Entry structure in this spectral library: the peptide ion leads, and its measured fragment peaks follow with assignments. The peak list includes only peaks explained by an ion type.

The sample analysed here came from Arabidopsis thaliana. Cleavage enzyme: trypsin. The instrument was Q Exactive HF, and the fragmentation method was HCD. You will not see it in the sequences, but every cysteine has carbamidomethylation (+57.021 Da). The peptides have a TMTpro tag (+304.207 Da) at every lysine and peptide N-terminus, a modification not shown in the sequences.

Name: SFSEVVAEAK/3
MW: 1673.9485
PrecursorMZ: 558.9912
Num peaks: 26
102.056 166 immonium E
120.081 51 immonium F
143.118 47 internal VA-CO
171.113 58 internal VA
173.092 94 internal AE-CO
199.072 49 internal SE-H2O
201.087 97 internal AE
217.082 27 internal SE
226.164 24 y(1)++
305.214 120 whole tag
392.247 82 b(1)
451.320 433 y(1)
522.358 377 y(2)
539.316 118 b(2)
608.336 114 b(3)-H2O
626.347 125 b(3)
633.388 47 y(3)-H2O
651.400 159 y(3)
722.437 150 y(4)
727.395 114 a(4)
737.379 70 b(4)-H2O
755.389 999 b(4)
821.506 20 y(5)
826.464 68 a(5)
854.458 435 b(5)
953.525 36 b(6)
Confidence: 99%

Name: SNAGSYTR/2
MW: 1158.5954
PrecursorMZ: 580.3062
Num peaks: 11
112.087 182 immonium R-NH3
136.076 405 immonium Y
158.093 257 y(1)-NH3
175.119 999 y(1)
259.140 197 y(2)-NH3
305.214 193 whole tag
392.247 139 b(1)
506.291 113 b(2)
634.349 169 b(4)
703.370 121 b(5)-H2O
721.380 274 b(5)
Confidence: 99%

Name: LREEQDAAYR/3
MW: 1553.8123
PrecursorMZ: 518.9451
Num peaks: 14
102.055 142 immonium E
112.087 109 immonium R-NH3
136.076 999 immonium Y
158.093 152 y(1)-NH3
175.119 635 y(1)
305.214 251 whole tag
321.156 152 y(2)-NH3
409.220 141 y(3)
480.257 473 y(4)
538.289 233 b(6)++
573.807 145 b(7)++
609.328 115 b(8)++
723.337 125 y(6)
981.426 125 y(8)
Confidence: 99%

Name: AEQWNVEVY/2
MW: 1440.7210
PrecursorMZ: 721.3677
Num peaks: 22
101.071 44 immonium Q
102.055 81 immonium E
136.076 123 immonium Y
159.092 588 immonium W
182.081 158 y(1)
186.124 74 internal NV-CO
201.124 144 internal VE-CO
214.119 55 internal NV
229.118 118 internal VE
281.150 72 y(2)
301.129 141 internal WN
305.214 59 whole tag
376.252 166 b(1)
505.294 330 b(2)
605.357 85 a(3)
615.343 47 b(3)-H2O
633.352 999 b(3)
791.436 83 a(4)
819.431 226 b(4)
905.478 49 a(5)
933.474 341 b(5)
1032.544 45 b(6)
Confidence: 99%